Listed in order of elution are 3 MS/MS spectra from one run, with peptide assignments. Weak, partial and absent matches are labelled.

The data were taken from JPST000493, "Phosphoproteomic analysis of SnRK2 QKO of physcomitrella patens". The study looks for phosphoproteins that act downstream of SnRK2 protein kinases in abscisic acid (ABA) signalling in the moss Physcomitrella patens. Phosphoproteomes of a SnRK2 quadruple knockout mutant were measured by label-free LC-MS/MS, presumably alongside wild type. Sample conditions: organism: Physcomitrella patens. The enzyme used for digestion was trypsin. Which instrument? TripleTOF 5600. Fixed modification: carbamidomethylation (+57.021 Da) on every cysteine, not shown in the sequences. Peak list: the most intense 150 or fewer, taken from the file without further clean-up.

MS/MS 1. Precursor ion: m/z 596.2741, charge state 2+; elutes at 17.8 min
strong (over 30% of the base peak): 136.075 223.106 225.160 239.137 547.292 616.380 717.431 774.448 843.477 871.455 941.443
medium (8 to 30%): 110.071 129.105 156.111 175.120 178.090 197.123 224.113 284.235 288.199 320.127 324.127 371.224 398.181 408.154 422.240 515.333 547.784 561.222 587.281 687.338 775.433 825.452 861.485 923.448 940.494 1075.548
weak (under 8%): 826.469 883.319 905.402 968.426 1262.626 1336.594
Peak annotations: y1+ +R = 175.12 | y2+ +L = 288.20 | y4+ +NL = 515.33 | y5+ +T = 616.38 | y6+ +T = 717.43 | y7+ +G = 774.45 | y8+ +S(+79.97) = 941.44 | y8-H3PO4+ = 843.48 | y8-H2O+ = 923.45 | y8-H3PO4++ = 422.24 | b3-H3PO4+ = 320.13 | a2+ = 223.11 | parent-H3PO4++ = 547.29 | parent-H2O++ = 587.28 | imm. Y = 136.08
ID: SYS(+79.97)GTTNLLR, confident
Elemental formula: C47H79N14O20P; Matched intensity: 60%; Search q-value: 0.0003; Order taken from the database: S1-Y2, N7-L8

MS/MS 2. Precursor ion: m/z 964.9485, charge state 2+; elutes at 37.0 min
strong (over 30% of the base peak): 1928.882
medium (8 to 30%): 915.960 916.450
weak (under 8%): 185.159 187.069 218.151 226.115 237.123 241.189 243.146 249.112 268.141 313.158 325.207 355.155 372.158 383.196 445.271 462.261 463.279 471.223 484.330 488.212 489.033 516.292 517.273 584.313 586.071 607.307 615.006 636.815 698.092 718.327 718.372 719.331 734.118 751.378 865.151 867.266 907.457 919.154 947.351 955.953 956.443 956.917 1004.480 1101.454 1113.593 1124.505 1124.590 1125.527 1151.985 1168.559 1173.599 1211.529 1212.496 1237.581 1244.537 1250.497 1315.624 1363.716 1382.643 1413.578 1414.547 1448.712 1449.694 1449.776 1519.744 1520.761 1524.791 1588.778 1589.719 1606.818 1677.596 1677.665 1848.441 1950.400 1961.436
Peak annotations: y6+ = 516.29 | y15+ = 1448.71 | y16+ +A = 1519.74 | b2+ +KN = 243.15 | b11+ = 1211.53 | b13+ +SD = 1413.58 | y16-H2O++ = 751.38 | y17-H3PO4+ = 1588.78 | b2-NH3+ = 226.12 | b13-H3PO4+ = 1315.62 | parent-H3PO4++ = 915.96 | parent-H2O++ = 955.95 | parent-NH3++ = 956.44 | parent+ = 1928.88
ID: KNS(+79.97)APNLGSYVSDAGGGVR, tentative

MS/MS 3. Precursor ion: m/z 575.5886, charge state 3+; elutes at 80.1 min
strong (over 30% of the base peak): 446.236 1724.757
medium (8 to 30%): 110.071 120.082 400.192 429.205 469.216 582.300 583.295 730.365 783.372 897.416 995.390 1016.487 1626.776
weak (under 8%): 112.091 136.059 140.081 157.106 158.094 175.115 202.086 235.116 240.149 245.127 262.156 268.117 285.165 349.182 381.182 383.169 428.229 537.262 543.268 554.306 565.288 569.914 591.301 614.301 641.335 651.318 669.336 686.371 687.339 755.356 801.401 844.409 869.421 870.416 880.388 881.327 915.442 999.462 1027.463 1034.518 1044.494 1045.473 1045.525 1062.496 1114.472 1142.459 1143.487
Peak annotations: y2+ +SR = 262.16 | y3+ +S = 349.18 | y4+ +P = 446.24 | y5+ +H = 583.30 | y6+ +F = 730.37 | y7+ +N = 844.41 | y9+ +SN = 1045.47 | b2+ +RQ = 285.17 | b3+ +D = 400.19 | b8+ = 995.39 | b9+ +F = 1142.46 | y1-NH3+ = 158.09 | y2-NH3+ = 245.13 | y4-H2O+ = 428.23 | y4-NH3+ = 429.21 | y5-H2O+ = 565.29 | y9-H2O+ = 1027.46 | y11-H3PO4++ = 614.30 | b3-NH3+ = 383.17 | b4-H3PO4+ = 469.22 | b5-H3PO4+ = 582.30 | b6-H3PO4+ = 669.34 | b7-H3PO4+ = 783.37 | b8-H3PO4+ = 897.42 | b9-H3PO4+ = 1044.49 | a9+ = 1114.47 | parent-NH3+++ = 569.91 | parent+ = 1724.76 | internal HP = 235.12 | imm. H = 110.07 | imm. F = 120.08
ID: RQDS(+79.97)LSNNFHPSSR, fairly confident
Elemental formula: C67H106N25O27P; Matched intensity: 77%; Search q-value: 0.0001; Order taken from the database: R1-Q2, S4-L5, S6-N7, S13-R14